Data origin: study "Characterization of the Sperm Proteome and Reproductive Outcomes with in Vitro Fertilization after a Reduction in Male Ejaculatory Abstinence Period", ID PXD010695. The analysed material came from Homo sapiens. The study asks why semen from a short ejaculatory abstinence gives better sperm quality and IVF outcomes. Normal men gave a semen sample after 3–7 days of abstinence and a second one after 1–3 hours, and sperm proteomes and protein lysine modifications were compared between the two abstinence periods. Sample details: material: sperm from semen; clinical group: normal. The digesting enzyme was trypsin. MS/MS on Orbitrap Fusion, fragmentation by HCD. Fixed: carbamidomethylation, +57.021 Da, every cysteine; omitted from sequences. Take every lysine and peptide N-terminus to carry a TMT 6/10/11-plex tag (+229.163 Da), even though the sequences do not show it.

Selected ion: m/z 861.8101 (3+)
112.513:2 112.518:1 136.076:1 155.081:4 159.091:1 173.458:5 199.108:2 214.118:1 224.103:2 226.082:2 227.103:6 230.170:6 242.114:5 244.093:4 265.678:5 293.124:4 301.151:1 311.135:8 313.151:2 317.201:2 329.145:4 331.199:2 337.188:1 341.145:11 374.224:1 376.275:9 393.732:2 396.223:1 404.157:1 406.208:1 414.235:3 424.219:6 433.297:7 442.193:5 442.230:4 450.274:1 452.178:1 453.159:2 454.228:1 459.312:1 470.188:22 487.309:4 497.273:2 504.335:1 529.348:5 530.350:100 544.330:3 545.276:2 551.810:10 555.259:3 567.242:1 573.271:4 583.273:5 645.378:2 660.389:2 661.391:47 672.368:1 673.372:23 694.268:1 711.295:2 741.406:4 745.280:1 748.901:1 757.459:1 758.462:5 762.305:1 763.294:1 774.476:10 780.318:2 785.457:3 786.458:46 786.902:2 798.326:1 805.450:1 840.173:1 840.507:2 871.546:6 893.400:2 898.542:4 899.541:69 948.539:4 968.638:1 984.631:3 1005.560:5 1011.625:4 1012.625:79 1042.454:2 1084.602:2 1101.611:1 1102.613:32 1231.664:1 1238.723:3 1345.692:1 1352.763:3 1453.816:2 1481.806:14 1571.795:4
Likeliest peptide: SGLGELILPENEPGSSIMPGK
Certainty: 99%
Calculated mass: 2582.4031 Da | Precursor error: +2.1 ppm | Matched intensity: 84% | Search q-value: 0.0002 | Protein: Fumarate hydratase, mitochondrial (FH, P07954) | Residues whose order the peaks leave open: P9-E10
Peak annotations:
155.081 → int. PG
199.108 → int. PE-CO
224.103 → int. PGS-H2O
226.082 → int. EN-H2O
227.103 → int. PE
230.170 → intact tag
242.114 → int. PGS
244.093 → int. EN
265.678 → y3++
317.201 → b1
329.145 → int. PGSS
331.199 → y4++
341.145 → int. PEN
374.224 → b2
376.275 → y1
433.297 → y2
442.230 → int. PGSSI
454.228 → int. LPEN
459.312 → a3
470.188 → int. PENE
487.309 → b3
530.350 → y3
544.330 → b4
551.810 → y9++
567.242 → int. PENEP
573.271 → int. PGSSIM
645.378 → a5
661.391 → y4
673.372 → b5
758.462 → a6
774.476 → y5
786.458 → b6
871.546 → a7
899.541 → b7
948.539 → y7
984.631 → a8
1005.560 → y8
1012.625 → b8
1084.602 → y9-H2O
1102.613 → y9
1231.664 → y10
1238.723 → b10
1345.692 → y11
1352.763 → b11
1453.816 → a12
1481.806 → b12
1571.795 → y13